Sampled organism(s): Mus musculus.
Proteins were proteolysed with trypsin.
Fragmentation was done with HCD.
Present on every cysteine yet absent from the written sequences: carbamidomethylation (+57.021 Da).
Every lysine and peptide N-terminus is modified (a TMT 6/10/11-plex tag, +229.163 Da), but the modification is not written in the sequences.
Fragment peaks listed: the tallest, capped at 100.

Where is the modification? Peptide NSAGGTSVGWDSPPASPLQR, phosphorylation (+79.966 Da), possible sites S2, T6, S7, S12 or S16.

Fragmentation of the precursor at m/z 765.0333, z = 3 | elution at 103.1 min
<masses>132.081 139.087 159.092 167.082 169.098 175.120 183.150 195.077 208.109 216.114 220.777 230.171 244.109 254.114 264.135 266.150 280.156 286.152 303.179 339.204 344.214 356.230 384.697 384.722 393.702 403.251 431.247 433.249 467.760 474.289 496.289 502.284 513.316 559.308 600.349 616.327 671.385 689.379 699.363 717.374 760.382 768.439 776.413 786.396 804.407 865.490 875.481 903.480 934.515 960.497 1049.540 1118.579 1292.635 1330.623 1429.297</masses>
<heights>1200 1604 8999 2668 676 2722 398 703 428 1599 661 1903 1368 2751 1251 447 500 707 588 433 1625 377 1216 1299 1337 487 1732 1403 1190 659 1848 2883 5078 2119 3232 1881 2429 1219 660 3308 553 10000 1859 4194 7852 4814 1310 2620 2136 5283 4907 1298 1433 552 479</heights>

The ions y5 at 600.349, y7 at 768.439 and y8 at 865.490 fit S12 and not S16. S12 fits b7 at 804.407, b8 at 903.480 and b9 at 960.497; the alternative, S7, fails to. The signal assigned to b6 at 717.374, b7 at 804.407 and b9 at 960.497 is compatible with S12 and not with T6. site: S12 | peptide: NSAGGTSVGWDS[Phospho]PPASPLQR.

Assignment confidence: very strong
Matched peaks: imm. W (159.092), int. PA (169.098), y1 (175.120), int. GW-CO (216.114), intact tag (230.171), int. GW (244.109), int. PPA (266.150), y2-NH3 (286.152), y2 (303.179), int. PLQ (339.204), b1 (344.214), y7(2+) (384.722), a2 (403.251), b2 (431.247), y8(2+) (433.249), y9-H3PO4(2+) (467.760), a3 (474.289), y4-NH3 (496.289), b3 (502.284), y4 (513.316), b4 (559.308), y5 (600.349), b5 (616.327), y6 (671.385), a6 (689.379), b6-H2O (699.363), b6 (717.374), y7 (768.439), a7 (776.413), b7-H2O (786.396), b7 (804.407), y8 (865.490), a8 (875.481), b8 (903.480), y9-H3PO4 (934.515), b9 (960.497), y10-H3PO4 (1049.540), y12-H3PO4 (1292.635), b12-H3PO4 (1330.623)